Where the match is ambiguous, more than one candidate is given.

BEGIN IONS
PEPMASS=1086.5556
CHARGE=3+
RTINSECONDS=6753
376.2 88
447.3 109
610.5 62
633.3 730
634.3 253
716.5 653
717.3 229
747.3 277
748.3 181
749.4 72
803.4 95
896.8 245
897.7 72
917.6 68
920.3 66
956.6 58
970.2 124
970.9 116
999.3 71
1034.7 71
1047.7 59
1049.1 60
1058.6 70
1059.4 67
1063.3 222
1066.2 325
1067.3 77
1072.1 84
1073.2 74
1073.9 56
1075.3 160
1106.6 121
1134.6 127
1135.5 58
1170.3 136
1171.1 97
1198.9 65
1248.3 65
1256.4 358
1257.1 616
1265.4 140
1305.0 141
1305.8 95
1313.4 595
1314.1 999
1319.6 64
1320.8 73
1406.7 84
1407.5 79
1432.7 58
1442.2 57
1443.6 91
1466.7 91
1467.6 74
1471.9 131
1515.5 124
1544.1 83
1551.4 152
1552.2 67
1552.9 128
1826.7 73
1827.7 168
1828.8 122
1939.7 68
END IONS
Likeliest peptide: [TMT6plex]-SGPFGQIFRPDNFVFGQSGAGNN[Deamidated]WAK[TMT6plex] - toss-up; else [TMT6plex]-SGPFGQIFRPDNFVFGQSGAGN[Deamidated]NWAK[TMT6plex] - long shot
Precursor neutral mass: 3256.645 Da
Fragment assignments (top candidate):
y1 376.2
y2 447.3
b9^2 610.5
y3 633.3
y3 isotope 634.3
b11^2 716.5
b6 803.4
b14^2 896.8
b15^2 970.2
y8 1047.7
b8 1063.3
y9 or b19^2 1134.6
b20^2 1170.3
b21^2 1198.9
b23^2 1313.4
y11 1319.6
y22^2 1320.8
b25-H2O^2 1432.7
y12 1466.7
y12 isotope 1467.6
y15 1826.7

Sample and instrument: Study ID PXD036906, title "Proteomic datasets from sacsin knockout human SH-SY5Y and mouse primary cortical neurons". organism=Mus musculus. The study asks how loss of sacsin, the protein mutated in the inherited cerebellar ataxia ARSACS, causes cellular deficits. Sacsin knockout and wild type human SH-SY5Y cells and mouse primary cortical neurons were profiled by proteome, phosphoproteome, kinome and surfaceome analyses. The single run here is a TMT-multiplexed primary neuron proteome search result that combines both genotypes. Digestion protease: trypsin. MS2 fragmentation method: CID. Low-resolution MS/MS; allow 0.5 m/z on fragment masses.